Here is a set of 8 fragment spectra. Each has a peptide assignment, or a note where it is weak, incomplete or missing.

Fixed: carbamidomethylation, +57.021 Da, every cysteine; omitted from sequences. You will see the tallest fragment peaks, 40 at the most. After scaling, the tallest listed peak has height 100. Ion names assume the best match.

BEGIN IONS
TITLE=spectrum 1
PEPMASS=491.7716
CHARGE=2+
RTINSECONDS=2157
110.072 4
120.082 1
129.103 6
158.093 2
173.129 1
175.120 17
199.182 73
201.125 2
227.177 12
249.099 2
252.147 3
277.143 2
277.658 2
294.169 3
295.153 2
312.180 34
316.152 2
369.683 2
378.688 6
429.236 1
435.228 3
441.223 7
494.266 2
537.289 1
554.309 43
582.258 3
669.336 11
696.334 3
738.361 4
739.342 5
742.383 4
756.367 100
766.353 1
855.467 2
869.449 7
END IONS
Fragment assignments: 110.072 immonium H, 158.093 y1-NH3, 173.129 internal IS-CO, 175.120 y1, 199.182 a2, 201.125 internal IS, 227.177 b2, 277.658 y4^2+, 294.169 y2-H2O, 295.153 y2-NH3, 312.180 y2, 316.152 internal ISD, 369.683 y6-H2O^2+, 378.688 y6^2+, 429.236 b4, 435.228 y7^2+, 441.223 y3, 554.309 y4, 669.336 y5, 738.361 y6-H2O, 739.342 y6-NH3, 756.367 y6, 869.449 y7
Proposed sequence: LISDLEHR
Confidence in the match: high, 99%
Protein's organism: Homo sapiens; Measured neutral mass: 981.529 Da; Order not fixed by the main ion series: none

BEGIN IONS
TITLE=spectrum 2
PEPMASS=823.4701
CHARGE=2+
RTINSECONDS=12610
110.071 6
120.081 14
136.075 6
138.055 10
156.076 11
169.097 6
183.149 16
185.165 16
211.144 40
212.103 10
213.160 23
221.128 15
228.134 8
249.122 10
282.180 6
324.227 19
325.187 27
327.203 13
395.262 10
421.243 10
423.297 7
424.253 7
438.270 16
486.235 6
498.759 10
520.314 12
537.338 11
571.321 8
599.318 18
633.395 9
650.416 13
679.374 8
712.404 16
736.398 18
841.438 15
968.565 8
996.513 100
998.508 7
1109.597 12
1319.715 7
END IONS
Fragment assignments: 110.071 immonium H, 136.075 immonium Y, 156.076 y1, 169.097 internal PA, 183.149 internal PL-CO, 185.165 a2, 211.144 internal PL, 212.103 internal NP, 213.160 b2, 228.134 internal LN, 282.180 internal PAL, 324.227 internal PLL, 325.187 internal LNP, 327.203 b3, 395.262 internal PALI, 424.253 b4, 438.270 internal LNPL, 486.235 internal PYGPA, 498.759 y9^2+, 520.314 b5-NH3, 537.338 b5, 599.318 internal PYGPAL, 633.395 b6-NH3, 650.416 b6, 679.374 y6, 736.398 y7, 996.513 y9, 1109.597 y10, 1319.715 y12
Proposed sequence: VLNPLLPYGPALIEH
Confidence in the match: high, 99%
Protein's organism: Homo sapiens; Measured neutral mass: 1644.926 Da; Order not fixed by the main ion series: V1-L2, P7-Y8, P10-E14

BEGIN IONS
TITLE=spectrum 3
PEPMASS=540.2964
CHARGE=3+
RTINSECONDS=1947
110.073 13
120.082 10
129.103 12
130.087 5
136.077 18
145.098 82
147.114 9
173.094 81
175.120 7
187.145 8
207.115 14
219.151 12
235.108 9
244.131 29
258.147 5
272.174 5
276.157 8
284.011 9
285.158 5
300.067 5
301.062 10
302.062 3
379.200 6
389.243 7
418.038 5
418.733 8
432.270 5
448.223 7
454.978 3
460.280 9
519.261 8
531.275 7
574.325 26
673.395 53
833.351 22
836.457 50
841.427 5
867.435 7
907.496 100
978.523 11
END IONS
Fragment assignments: 129.103 y1-H2O, 130.087 y1-NH3, 136.077 immonium Y, 145.098 internal TA-CO, 147.114 y1, 173.094 internal TA, 207.115 internal AY-CO, 235.108 internal AY, 244.131 internal TAA, 258.147 y2-H2O, 276.157 y2, 285.158 internal VNA, 389.243 y3, 418.733 y7^2+, 448.223 internal AYVN, 460.280 y4, 574.325 y5, 673.395 y6, 836.457 y7, 907.496 y8
Proposed sequence: [Acetyl]-LDLRTAAYVNAIEK
Confidence in the match: fairly high, 90%
Measured neutral mass: 1617.867 Da; Order not fixed by the main ion series: L1-A6

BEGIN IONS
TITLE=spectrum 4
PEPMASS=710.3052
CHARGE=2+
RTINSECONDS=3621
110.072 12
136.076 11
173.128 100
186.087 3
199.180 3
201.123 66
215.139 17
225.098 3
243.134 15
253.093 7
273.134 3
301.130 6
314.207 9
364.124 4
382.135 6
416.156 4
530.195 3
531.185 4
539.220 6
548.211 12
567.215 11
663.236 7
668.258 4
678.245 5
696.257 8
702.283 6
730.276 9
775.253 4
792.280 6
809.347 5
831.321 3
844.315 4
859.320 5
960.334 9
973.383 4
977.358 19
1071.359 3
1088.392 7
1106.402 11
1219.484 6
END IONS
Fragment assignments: 110.072 immonium H, 136.076 immonium Y, 173.128 a2, 186.087 internal GQ, 201.123 b2, 215.139 internal LE-CO, 225.098 internal DH-CO, 243.134 internal LE, 253.093 internal DH, 273.134 internal HY-CO, 301.130 internal HY, 314.207 b3, 364.124 internal EDH-H2O, 382.135 internal EDH, 416.156 internal DHY, 530.195 y4-H2O, 531.185 y4-NH3, 548.211 y4, 663.236 y5, 775.253 y6-NH3, 792.280 y6, 960.334 y8-NH3, 977.358 y8, 1088.392 y9-H2O, 1106.402 y9, 1219.484 y10
Proposed sequence: SLLEGQEDHYN[Deamidated]N
Confidence in the match: fairly high, 85%
Other contenders: SLLEGQEDHYNN[Deamidated], very low, 15%
Protein's organism: Homo sapiens; Measured neutral mass: 1418.596 Da; Order not fixed by the main ion series: S1-L2, G5-Q6, H9-N12

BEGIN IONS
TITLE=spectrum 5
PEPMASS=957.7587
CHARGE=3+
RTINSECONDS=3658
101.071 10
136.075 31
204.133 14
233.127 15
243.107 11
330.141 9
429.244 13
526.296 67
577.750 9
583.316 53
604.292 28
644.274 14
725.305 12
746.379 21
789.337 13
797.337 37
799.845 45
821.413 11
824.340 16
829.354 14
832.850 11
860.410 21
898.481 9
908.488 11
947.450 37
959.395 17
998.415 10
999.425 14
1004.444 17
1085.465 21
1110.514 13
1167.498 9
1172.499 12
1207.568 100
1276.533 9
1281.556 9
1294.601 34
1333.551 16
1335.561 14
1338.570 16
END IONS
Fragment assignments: 101.071 immonium Q, 136.075 immonium Y, 204.133 y2, 243.107 internal NQ, 330.141 internal NQS, 429.244 y4, 526.296 y5, 577.750 b10-H2O^2+, 583.316 y6, 604.292 y11^2+, 644.274 b5, 725.305 b12^2+, 746.379 y7, 789.337 b13^2+, 824.340 b14-NH3^2+, 829.354 b7, 832.850 b14^2+, 947.450 y9, 1085.465 b9, 1110.514 y10, 1172.499 b10, 1207.568 y11, 1281.556 y23-H2O^2+, 1294.601 y12, 1335.561 b11
Proposed sequence: YQSHQGQQQSYNQSPYSNYGPPQGK
Confidence in the match: high, 99%
Protein's organism: Homo sapiens; Measured neutral mass: 2870.254 Da; Order not fixed by the main ion series: Y1-Q5, G6-Q7, S17-N18, P22-Q23, G24-K25

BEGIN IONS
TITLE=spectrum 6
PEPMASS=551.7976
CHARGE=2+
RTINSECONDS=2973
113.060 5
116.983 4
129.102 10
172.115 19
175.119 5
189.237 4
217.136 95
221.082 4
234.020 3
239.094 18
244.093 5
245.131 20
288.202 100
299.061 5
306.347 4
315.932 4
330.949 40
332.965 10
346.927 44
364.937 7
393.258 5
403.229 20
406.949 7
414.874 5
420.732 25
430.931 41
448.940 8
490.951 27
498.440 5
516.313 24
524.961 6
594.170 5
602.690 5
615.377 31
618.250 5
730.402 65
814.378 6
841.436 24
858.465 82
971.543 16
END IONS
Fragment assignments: 175.119 y1, 217.136 a2, 244.093 internal QD, 245.131 b2, 288.202 y2, 403.229 y3, 420.732 y7-H2O^2+, 516.313 y4, 615.377 y5, 730.402 y6, 841.436 y7-NH3, 858.465 y7, 971.543 y8
Proposed sequence: MLQDVIDLR
Confidence in the match: low, 50%
Other contenders: MLQDVLDLR, low, 50%
Measured neutral mass: 1101.581 Da

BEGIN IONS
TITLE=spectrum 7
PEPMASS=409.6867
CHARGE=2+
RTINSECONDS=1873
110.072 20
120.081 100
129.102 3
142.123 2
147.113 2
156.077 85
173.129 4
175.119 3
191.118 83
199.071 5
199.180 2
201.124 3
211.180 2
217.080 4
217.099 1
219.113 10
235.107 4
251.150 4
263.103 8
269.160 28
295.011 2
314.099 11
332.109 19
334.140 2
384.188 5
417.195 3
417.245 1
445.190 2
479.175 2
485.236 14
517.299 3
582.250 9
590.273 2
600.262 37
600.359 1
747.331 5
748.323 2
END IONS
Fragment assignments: 110.072 immonium H, 120.081 immonium F, 156.077 y1, 191.118 a2, 219.113 b2, 235.107 internal FD-CO, 251.150 y2-H2O, 263.103 internal FD, 269.160 y2, 314.099 internal DTD-H2O, 332.109 internal DTD, 334.140 b3, 384.188 y3, 445.190 internal DTDI, 479.175 internal FDTD, 485.236 y4, 582.250 y5-H2O, 600.262 y5, 747.331 y6
Proposed sequence: AFDTDIH
Confidence in the match: high, 99%
Protein's organism: Homo sapiens; Measured neutral mass: 817.359 Da; Order not fixed by the main ion series: none

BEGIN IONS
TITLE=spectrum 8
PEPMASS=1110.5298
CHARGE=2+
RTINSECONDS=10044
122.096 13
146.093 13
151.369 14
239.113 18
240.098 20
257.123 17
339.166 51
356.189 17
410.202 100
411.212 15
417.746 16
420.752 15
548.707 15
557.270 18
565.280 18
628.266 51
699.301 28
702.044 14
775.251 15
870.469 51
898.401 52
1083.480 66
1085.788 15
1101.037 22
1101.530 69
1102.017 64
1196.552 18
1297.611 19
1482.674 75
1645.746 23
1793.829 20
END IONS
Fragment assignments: 239.113 b2-H2O, 240.098 b2-NH3, 257.123 b2, 339.166 b3-NH3, 356.189 b3, 410.202 b4-NH3, 557.270 b5-NH3, 628.266 y5, 699.301 y6, 898.401 y8, 1083.480 y10, 1101.037 prec-H2O^2+, 1101.530 prec-NH3^2+, 1196.552 y11, 1297.611 y12, 1482.674 y14, 1645.746 y15
Proposed sequence: QQVAFYGQTLGQAQAHSQEQ isolated at M+1
Confidence in the match: fairly high, 90%
Protein's organism: Homo sapiens; Measured neutral mass: 2219.045 Da (M+1 peak); Order not fixed by the main ion series: A4-F5, G7-Q8, G11-Q12, A13-Q14, H16-Q20

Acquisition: Derived from Homo sapiens. How were the ions fragmented? By HCD.